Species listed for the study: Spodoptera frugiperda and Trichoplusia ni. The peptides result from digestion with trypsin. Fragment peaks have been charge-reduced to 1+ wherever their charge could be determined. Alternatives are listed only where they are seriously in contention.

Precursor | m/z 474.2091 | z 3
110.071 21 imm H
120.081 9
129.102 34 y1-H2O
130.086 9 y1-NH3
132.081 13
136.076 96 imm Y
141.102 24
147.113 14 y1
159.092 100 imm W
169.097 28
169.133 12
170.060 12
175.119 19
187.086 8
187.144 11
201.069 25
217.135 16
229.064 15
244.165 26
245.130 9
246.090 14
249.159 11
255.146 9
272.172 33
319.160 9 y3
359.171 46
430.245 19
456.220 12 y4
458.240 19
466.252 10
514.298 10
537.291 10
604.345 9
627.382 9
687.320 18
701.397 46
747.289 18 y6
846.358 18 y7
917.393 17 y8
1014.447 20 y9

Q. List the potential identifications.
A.
1) YGWPAVC(+57.02)MHGDK - 0.99

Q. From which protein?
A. RNA helicase (SFRICE_022835, A0A2H1WYV6, Spodoptera frugiperda), residues 401 to 412; number of other genes with the same peptide: 3.